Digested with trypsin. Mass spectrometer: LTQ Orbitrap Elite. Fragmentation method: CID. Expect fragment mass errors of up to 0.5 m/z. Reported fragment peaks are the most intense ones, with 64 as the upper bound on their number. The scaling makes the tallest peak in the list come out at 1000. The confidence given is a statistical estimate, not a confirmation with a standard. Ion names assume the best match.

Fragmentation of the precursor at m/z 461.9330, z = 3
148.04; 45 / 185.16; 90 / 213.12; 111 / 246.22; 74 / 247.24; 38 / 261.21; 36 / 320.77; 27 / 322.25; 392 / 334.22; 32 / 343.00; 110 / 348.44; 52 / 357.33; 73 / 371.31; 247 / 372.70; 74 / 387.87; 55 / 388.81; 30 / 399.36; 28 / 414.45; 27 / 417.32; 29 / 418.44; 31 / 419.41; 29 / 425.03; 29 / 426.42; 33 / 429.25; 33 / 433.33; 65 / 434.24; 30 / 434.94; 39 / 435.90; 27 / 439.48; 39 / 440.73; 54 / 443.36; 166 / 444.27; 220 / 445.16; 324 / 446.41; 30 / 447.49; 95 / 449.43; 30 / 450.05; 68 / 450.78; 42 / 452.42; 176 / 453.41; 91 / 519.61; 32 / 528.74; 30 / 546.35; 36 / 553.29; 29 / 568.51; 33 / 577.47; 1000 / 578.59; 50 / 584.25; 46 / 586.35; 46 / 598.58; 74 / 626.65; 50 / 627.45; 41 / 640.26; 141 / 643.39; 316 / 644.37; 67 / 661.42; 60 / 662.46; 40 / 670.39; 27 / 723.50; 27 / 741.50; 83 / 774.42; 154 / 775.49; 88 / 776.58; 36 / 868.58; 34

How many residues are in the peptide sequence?
The peptide has 14 residues.

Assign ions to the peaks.
a2 (185.16), b2 (213.12), y6^2+ (322.25), b8^2+ (371.31), y7^2+ (372.70), y4 (433.33), y5 (546.35), y12-18^2+ (577.47), y12^2+ (586.35), b7 (640.26), y6 (643.39), y6 iso1 (644.37), b8 (741.50)

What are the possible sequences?
#1 LVDGLAATPLAQSK - 0.99

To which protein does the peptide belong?
Cell wall-binding protein Cwp2 (KRQ00_002466, A0A9P3YSI6), residues 356 to 369; the same sequence is also encoded elsewhere (other genes: 3).

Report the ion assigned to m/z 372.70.
The annotation at m/z 372.70 is y7^2+, which stands for the last 7 residues (TPLAQSK), charge 2+.

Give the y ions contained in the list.
y4, y5, y6, y7 and y12.

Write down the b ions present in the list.
b2, b7 and b8.